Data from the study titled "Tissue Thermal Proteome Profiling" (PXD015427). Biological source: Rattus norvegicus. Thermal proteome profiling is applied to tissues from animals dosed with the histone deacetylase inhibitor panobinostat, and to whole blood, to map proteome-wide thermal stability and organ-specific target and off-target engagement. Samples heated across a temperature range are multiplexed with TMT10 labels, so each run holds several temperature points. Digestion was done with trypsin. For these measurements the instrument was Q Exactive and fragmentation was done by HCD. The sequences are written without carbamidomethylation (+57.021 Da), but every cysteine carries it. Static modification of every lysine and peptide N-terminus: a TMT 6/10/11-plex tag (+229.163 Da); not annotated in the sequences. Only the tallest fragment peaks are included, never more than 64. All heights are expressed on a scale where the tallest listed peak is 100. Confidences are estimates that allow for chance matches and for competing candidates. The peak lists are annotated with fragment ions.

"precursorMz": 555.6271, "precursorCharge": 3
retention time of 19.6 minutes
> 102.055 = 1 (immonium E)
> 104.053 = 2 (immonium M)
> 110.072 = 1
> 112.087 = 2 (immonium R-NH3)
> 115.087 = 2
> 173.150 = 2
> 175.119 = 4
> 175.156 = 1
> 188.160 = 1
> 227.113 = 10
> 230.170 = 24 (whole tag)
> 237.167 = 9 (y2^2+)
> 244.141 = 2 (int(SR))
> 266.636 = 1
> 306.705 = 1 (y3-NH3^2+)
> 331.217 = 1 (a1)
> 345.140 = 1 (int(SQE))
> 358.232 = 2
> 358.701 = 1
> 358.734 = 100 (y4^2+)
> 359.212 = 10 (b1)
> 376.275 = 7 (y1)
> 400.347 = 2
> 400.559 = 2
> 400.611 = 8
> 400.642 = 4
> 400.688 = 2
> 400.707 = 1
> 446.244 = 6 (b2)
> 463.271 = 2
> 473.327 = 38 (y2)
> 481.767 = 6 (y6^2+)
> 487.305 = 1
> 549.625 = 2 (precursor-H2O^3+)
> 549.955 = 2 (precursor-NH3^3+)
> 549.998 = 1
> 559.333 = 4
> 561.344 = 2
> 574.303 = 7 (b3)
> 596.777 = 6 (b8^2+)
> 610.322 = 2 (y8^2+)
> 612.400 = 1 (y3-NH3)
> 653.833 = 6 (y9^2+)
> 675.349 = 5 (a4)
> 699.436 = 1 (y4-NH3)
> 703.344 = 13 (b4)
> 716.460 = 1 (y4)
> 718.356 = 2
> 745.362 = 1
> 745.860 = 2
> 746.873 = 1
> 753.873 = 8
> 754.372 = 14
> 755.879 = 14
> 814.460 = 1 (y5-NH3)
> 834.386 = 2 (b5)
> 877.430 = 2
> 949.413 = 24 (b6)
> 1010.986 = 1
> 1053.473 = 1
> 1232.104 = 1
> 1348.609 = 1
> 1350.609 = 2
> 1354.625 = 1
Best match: ESQEMDSRPK
Reliability: 99%
PTMs: only the fixed ones | Chemical formula: C63[13C]8H119N17[15N]2O24S | Monoisotopic mass: 1663.8605 Da | Mass error: -0.6 ppm | Share of listed intensity explained: 73% | Backbone bonds with an ion: 8 of 9 | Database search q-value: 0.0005 | From protein: Adaptin ear-binding coat-associated protein 1 (Necap1, P69682) | Organism: Rattus norvegicus